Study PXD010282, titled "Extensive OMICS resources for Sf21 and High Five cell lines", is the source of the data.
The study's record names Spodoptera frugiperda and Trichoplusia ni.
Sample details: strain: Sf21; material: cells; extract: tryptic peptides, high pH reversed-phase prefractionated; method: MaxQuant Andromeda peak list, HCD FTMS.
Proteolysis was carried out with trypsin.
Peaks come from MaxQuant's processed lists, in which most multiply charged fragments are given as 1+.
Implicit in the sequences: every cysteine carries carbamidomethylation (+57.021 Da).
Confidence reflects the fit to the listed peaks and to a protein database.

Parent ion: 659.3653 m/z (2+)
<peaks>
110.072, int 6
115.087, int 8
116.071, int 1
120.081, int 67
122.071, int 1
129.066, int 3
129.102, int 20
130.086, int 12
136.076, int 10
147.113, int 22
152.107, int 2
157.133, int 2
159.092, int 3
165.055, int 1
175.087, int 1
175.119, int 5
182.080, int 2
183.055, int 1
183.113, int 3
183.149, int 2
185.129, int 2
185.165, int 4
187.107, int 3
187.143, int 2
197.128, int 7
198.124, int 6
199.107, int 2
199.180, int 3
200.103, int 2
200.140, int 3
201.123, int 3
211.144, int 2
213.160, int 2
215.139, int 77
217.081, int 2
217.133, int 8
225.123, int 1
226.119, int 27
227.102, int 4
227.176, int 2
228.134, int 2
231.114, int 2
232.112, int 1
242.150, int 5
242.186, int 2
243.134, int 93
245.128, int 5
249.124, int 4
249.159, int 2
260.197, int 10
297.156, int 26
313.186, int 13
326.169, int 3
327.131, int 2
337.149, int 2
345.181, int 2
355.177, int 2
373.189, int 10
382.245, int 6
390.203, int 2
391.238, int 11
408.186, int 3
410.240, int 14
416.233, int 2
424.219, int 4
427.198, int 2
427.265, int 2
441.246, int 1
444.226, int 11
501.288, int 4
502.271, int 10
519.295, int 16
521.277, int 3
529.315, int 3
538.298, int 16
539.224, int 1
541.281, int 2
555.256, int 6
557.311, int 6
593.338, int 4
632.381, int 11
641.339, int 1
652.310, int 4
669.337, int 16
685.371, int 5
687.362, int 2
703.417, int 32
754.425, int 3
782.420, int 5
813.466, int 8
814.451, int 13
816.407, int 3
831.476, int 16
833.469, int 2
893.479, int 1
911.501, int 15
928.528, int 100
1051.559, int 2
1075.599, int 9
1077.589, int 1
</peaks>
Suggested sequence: LEFPQAIQMLK
Posterior probability: 99%
Chemical formula: C61H100N14O16S | Bonds covered: 9 of 10 | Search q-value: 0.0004 | Neutral mass: 1316.716 Da
Annotated peaks:
147.113 → y1
260.197 → y2
391.238 → y3
519.295 → y4
632.381 → y5
703.417 → y6
831.476 → y7
928.528 → y8
1075.599 → y9
538.298 → y9++
243.134 → b2
390.203 → b3
129.102 → y1-H2O
130.086 → y1-NH3
242.186 → y2-H2O
501.288 → y4-H2O
502.271 → y4-NH3
814.451 → y7-NH3
911.501 → y8-NH3
225.123 → b2-H2O
215.139 → a2
157.133 → AI-CO internal
185.129 → AI internal
198.124 → PQ-CO internal
200.103 → QA internal
217.133 → FP-CO internal
226.119 → PQ internal
242.150 → IQ internal
245.128 → FP internal
297.156 → PQA internal
313.186 → QAI internal
373.189 → FPQ internal
410.240 → PQAI internal
441.246 → QAIQ internal
444.226 → FPQA internal
669.337 → PQAIQM internal
120.081 → imm(F)